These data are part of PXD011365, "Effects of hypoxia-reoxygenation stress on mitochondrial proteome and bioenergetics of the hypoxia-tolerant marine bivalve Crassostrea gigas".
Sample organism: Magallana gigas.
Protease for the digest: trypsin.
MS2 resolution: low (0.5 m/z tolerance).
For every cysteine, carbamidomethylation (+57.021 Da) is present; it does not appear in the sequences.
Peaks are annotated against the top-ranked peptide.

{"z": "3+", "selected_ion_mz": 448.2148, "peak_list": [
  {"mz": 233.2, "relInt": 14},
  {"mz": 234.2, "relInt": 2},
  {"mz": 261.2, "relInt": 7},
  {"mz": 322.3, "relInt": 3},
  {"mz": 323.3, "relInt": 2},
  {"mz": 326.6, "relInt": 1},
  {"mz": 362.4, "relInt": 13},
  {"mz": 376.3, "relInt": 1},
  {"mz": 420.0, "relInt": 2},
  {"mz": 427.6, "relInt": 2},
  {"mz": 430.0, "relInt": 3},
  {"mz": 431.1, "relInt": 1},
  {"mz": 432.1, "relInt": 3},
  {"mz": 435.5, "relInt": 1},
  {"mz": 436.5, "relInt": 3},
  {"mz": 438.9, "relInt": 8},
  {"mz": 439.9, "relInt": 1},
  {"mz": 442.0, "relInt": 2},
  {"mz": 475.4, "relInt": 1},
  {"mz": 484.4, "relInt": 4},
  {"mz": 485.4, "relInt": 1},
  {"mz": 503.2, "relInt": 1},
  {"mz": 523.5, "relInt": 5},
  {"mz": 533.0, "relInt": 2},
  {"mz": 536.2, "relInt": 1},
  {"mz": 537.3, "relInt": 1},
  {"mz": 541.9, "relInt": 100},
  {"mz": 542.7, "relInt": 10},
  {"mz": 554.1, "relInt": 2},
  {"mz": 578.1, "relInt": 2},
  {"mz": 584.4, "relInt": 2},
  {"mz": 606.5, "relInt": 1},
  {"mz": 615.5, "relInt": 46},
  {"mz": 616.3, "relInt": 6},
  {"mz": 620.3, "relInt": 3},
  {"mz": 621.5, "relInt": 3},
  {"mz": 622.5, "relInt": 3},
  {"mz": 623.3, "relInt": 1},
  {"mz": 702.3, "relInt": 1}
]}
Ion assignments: 362.4 y(5)++, 484.4 y(7)++, 541.9 y(8)++, 615.5 y(9)++, 261.2 b(2), 620.3 b(5), 233.2 a(2)
Best hit: LFDEDYHYLK (confidence 0.99)
Mods: none; Formula: C64H87N13O19; Matched intensity: 70%; Bonds covered: 4 of 9